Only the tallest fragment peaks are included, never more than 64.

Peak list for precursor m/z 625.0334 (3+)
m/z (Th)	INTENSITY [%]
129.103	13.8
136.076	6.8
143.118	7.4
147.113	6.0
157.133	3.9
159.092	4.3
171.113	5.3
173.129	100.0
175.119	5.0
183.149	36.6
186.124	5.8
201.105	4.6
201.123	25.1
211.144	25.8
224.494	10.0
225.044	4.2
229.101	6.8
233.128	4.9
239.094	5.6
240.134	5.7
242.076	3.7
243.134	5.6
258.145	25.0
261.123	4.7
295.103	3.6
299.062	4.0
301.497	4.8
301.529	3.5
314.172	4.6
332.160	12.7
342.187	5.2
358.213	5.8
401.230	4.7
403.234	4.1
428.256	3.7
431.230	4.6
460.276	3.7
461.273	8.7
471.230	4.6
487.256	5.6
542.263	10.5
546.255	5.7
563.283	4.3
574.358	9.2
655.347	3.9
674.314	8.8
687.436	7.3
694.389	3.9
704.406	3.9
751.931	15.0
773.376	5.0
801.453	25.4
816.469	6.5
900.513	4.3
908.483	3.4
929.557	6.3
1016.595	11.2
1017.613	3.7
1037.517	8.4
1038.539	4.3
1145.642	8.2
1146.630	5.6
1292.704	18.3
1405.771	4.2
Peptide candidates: {"TVGLPLFESLEILGKEK": "90%"}
Modifications: none | Formula: C87H145N19O26 | Monoisotopic mass: 1872.0608 Da | Precursor error: +9.4 ppm | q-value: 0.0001 | From protein: Glutamate--tRNA ligase (gltX, A0ABY6IC94) | Residues: 462-478
Assignments: 129.103: y1-H2O | 143.118: int GL-CO | 147.113: y1 | 171.113: int GL | 173.129: a2 | 183.149: int LP-CO | 186.124: int GK | 201.123: b2 | 211.144: int LP | 240.134: b3-H2O | 243.134: int LE | 258.145: b3 | 358.213: int PLF | 461.273: y4 | 487.256: int PLFE | 574.358: y5 | 687.436: y6 | 694.389: y12-H2O²⁺ | 751.931: y13²⁺ | 816.469: y7 | 929.557: y8 | 1016.595: y9 | 1145.642: y10 | 1292.704: y11 | 1405.771: y12

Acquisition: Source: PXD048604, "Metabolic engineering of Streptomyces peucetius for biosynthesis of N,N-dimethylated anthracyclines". Organism(s): Streptomyces peucetius subsp. caesius. The sample was digested using trypsin. Instrument: Q Exactive HF (fragmentation by HCD).